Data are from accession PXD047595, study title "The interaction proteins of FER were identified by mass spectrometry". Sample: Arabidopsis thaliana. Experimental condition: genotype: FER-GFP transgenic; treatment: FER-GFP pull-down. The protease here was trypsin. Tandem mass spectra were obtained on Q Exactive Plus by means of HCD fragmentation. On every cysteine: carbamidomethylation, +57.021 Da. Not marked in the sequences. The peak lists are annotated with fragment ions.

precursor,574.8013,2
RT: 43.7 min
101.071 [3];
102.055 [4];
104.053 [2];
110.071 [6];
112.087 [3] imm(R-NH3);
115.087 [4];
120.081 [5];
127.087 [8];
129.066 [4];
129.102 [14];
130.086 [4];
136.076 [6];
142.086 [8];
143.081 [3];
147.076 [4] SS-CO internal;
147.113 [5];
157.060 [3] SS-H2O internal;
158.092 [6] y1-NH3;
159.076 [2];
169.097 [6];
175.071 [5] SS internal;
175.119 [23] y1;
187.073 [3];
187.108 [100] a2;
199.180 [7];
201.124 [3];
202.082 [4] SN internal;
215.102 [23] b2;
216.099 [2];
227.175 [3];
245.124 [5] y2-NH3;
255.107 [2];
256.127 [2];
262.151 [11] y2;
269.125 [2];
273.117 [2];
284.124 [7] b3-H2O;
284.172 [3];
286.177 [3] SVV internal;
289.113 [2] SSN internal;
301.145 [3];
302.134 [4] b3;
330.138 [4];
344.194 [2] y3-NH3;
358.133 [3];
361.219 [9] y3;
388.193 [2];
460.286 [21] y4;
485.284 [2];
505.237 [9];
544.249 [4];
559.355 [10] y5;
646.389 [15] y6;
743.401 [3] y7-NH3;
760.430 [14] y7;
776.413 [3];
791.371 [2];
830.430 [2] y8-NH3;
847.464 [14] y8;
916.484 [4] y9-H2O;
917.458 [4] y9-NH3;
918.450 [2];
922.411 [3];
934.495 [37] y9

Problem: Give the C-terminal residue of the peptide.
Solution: The residue is arginine (R).

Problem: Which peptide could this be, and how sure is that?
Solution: DVSSNSVVVSR, confident, 99%

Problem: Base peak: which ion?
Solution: The identity of the m/z 187.108 peak is a2: the first 2 residues (DV), charge 1+, minus CO.

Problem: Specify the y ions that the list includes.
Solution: y1, y2, y3, y4, y5, y6, y7, y8 and y9.

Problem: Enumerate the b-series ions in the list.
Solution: b2 and b3.